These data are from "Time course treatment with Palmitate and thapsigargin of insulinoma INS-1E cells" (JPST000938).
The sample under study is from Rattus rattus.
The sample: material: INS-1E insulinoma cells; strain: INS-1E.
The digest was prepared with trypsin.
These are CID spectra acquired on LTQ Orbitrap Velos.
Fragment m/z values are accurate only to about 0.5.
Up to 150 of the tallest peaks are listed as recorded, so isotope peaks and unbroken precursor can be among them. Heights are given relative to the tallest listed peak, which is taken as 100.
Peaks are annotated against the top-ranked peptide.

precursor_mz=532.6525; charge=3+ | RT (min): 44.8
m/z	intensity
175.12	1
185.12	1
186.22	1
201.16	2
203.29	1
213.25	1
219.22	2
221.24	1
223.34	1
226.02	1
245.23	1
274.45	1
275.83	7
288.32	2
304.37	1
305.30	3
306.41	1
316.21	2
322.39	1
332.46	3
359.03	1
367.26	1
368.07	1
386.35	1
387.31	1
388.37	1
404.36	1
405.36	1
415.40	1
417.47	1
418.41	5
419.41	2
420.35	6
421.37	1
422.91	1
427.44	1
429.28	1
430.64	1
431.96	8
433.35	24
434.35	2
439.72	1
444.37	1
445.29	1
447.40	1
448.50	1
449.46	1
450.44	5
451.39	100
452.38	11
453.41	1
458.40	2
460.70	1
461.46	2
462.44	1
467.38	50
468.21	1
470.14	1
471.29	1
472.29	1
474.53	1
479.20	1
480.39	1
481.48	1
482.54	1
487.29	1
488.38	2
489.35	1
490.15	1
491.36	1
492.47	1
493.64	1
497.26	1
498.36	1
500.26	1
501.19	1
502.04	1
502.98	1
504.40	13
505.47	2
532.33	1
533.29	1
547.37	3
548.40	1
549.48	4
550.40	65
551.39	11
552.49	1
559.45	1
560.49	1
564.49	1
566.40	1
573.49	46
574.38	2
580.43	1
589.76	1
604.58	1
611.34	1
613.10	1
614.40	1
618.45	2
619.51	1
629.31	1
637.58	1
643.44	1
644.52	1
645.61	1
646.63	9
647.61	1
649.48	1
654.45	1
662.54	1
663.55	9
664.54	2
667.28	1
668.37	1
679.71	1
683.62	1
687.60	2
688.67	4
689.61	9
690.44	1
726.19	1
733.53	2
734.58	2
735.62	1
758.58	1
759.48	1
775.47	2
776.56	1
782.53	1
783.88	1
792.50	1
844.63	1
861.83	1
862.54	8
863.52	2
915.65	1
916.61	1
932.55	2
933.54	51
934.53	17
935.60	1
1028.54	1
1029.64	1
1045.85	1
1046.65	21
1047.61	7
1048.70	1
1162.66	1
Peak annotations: 451.39 [y1] | 550.40 [y2] | 275.83 [y2++] | 663.55 [y3] | 332.46 [y3++] | 734.58 [y4] | 418.41 [b1] | 547.37 [b2] | 862.54 [b5] | 431.96 [b5++] | 933.54 [b6] | 467.38 [b6++] | 1046.65 [b7] | 573.49 [b8++] | 433.35 [y1-H2O] | 646.63 [y3-NH3] | 452.38 [y1 iso1] | 548.40 [b2 iso1] | 551.39 [y2 iso1] | 647.61 [y3-NH3 iso1] | 664.54 [y3 iso1] | 735.62 [y4 iso1] | 934.53 [b6 iso1] | 1047.61 [b7 iso1]
Suggested sequence: (itraq8)-IEAN(deam)EALVK(itraq8) (98%)
Chemical formula: C57[13C]14H122N16[15N]2O22 | Theoretical neutral mass: 1594.9391 Da | Cleavages seen: 6 of 8 | Precursor neutral mass: 1594.936 Da